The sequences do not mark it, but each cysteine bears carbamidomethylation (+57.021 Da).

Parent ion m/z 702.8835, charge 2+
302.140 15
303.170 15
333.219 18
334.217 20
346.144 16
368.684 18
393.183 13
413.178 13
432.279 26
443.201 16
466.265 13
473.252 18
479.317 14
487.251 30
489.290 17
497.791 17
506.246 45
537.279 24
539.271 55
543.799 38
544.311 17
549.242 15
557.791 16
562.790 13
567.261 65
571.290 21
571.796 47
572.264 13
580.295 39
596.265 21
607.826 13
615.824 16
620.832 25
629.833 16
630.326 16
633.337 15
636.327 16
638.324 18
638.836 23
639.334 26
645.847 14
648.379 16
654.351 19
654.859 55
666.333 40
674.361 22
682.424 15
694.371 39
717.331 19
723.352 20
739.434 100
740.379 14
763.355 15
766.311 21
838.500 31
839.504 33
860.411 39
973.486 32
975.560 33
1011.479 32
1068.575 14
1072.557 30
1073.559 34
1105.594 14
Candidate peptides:
- PGFQHVGHLVSVK [firm, 99%]
Modified residues: none
Molecular formula: C65H101N19O16
Theoretical neutral mass: 1403.7674 Da
Mass error: -10.6 ppm
Intensity explained: 56%
Cleavages seen: 10 of 12
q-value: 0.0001
Peptide ends: one end was not made by the enzyme
Labelled peaks: y(3) 333.219, b(4)-NH3 413.178, y(4) 432.279, b(9)++ 487.251, a(5) 539.271, y(10)-NH3++ 543.799, b(5)-H2O 549.242, b(5) 567.261, b(11)-H2O++ 571.290, b(11)-NH3++ 571.796, b(11)++ 580.295, b(12)-H2O++ 620.832, b(12)++ 629.833, y(12)-NH3++ 645.847, y(12)++ 654.351, b(6) 666.333, y(6) 682.424, parent-NH3++ 694.371, b(7) 723.352, y(7) 739.434, y(8) 838.500, y(8) M+1 839.504, b(8) 860.411, b(9) 973.486, y(9) 975.560, b(10) 1072.557, b(10) M+1 1073.559

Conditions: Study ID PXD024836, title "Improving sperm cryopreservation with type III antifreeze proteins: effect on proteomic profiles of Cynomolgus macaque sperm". Recorded for this sample: organism: Macaca fascicularis; material: sperm. Peptides were produced with trypsin as the protease. Instrument used: timsTOF Pro.